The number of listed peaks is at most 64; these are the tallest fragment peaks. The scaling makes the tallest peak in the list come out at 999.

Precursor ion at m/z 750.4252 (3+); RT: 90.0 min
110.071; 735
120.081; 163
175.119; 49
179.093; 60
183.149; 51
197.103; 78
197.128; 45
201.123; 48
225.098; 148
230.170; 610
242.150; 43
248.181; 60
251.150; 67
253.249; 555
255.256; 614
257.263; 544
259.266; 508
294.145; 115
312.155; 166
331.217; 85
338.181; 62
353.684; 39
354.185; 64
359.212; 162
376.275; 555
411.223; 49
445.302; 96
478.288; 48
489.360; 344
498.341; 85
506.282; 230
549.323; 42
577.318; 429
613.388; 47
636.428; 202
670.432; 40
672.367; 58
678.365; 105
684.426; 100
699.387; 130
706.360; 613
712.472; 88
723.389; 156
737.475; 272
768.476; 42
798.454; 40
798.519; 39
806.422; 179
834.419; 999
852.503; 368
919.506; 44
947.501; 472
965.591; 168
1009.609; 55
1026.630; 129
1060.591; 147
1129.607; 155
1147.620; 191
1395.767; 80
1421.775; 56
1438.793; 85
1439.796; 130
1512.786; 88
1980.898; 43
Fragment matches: 110.071 [Imm-H], 120.081 [Imm-F], 197.103 [SH-28 internal], 201.123 [LS internal], 225.098 [SH internal], 230.170 [cleaved tag], 242.150 [QL internal], 251.150 [HL internal], 331.217 [a1], 338.181 [LSH internal], 359.212 [b1], 376.275 [y1], 478.288 [a2], 489.360 [y2], 506.282 [b2], 549.323 [a3], 577.318 [b3], 636.428 [y3], 678.365 [a4], 699.387 [b10^2], 706.360 [b4], 737.475 [y4], 806.422 [a5], 834.419 [b5], 852.503 [y5], 919.506 [a6], 947.501 [b6], 965.591 [y6], 1060.591 [b7], 1129.607 [b8-18], 1147.620 [b8], 1512.786 [b11]
Proposed sequence: [TMT6plex]-EFAEQLLSHLDTFLK[TMT6plex] (high, 99%)
Calculated monoisotopic mass: 2248.2509 Da | Precursor error: +1.3 ppm | Explained intensity: 65% | Backbone bonds with an ion: 14 of 14 | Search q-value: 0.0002 | Neutral mass: 2248.254 Da

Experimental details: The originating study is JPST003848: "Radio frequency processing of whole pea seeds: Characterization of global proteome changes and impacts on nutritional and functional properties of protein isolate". The sample analysed here came from Lathyrus oleraceus subsp. oleraceus. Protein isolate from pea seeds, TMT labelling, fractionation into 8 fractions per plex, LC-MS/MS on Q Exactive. The sample: material: seed protein isolate. Digested with trypsin. Note that the instrument was Q Exactive.